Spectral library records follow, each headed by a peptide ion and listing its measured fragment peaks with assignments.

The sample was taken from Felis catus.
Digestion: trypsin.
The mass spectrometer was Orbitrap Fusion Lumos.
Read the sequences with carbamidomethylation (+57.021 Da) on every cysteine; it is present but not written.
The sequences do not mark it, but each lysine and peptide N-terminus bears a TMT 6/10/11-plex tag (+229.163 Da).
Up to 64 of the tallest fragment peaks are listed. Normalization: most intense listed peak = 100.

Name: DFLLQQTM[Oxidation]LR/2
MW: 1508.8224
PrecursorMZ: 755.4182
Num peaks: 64
110.071 8
110.638 1
119.214 1
120.080 4 imm. F
125.322 1
125.926 1
136.076 2
138.780 2
151.784 2
153.637 2
154.130 2
172.578 2
175.118 6 y1
175.157 3
186.830 2
188.159 2
227.102 3
230.170 17 cleaved tag
248.180 7
262.150 3
272.171 6
291.131 2
329.238 2
343.254 3
345.197 9 b1
345.221 4
351.210 3
359.169 2
359.720 3
376.275 9
378.797 2
409.634 2
464.272 3 a2
482.186 3
492.265 3 b2
497.894 2
568.477 2
577.350 3 a3
581.654 2
605.348 9 b3
688.378 4
701.411 3
702.403 5
714.905 4
717.351 5
718.432 8 b4
723.417 100 p-CH4SO²⁺
728.408 2 y6-CH4SO
766.429 3
767.428 4
841.486 4 y7-CH4SO
846.492 6 b5
872.497 3
954.570 3 y8-CH4SO
974.546 3 b6
990.535 3
1075.588 3 b7
1101.638 9 y9-CH4SO
1158.621 2
1203.617 4
1216.661 2
1287.688 3
1288.701 13
1291.703 5
P(correct): 0.99

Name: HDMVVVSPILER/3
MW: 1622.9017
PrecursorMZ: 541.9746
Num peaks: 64
104.052 9 imm. M
110.071 7 imm. H
120.080 7
136.075 3
171.149 9 internal VV-CO
175.118 18 y1
183.148 11 internal PI-CO
185.092 5 internal SP
199.143 6 internal VV
201.065 7
211.143 7 internal PI
215.138 3
230.169 23 cleaved tag
241.631 28 b2²⁺
269.152 5
285.111 3
288.098 3
293.154 17
298.176 5 internal SPI
304.162 3 y2
306.650 3
307.151 35 b3²⁺
310.171 3
314.194 21 y5²⁺
342.688 26
343.253 3
356.686 29 b4²⁺
367.229 12 b1
376.275 17
382.208 3
400.219 5 y3-NH3
406.220 3 b5²⁺
417.246 15 y3
429.273 3
457.296 10
473.327 7
481.250 5
482.256 75 b2
489.359 6
530.330 21 y4
539.342 4
585.302 7 a3
610.357 5 y5-NH3
612.292 5
613.296 100 b3
627.382 71 y5
684.371 19 a4
703.383 4
711.365 7
712.365 97 b4
714.414 77 y6
783.447 6
795.471 6 y7-H2O
811.433 50 b5
813.483 77 y7
818.409 4
854.499 5
894.545 3 y8-H2O
910.502 5 b6
912.551 36 y8
925.536 11
926.536 23
929.540 9
1011.618 5 y9
P(correct): 0.99

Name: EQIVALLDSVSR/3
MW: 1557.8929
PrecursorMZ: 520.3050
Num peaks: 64
101.071 3 imm. Q
102.054 3 imm. E
110.071 7
113.269 3
120.081 10
136.076 4
138.091 3
148.204 4
148.212 5
148.221 6
148.228 12
148.247 16
148.255 12
148.264 6
148.272 6
148.305 3
157.133 6 internal AL-CO
158.092 3 y1-NH3
160.973 3
170.272 3
175.119 11 y1
178.241 3
185.128 5 internal AL
189.542 3
199.180 7
222.597 3
229.141 3
230.170 21 cleaved tag
245.124 5 y2-NH3
246.398 3
261.364 4
262.151 4 y2
284.124 4
327.130 4
350.216 14
359.212 9 b1
361.218 5 y3
376.276 20
377.239 3
385.735 5
401.280 4
412.221 6
421.258 4
448.252 55 y4
485.147 4
487.272 78 b2
489.360 7
502.324 6
545.269 4 y5-H2O
563.279 70 y5
572.362 23 a3
600.356 100 b3
602.442 5
672.774 4
676.363 65 y6
699.424 47 b4
701.402 6
715.430 5
770.462 79 b5
789.446 23 y7
800.468 5
860.484 52 y8
883.547 22 b6
959.550 5 y9
P(correct): 0.99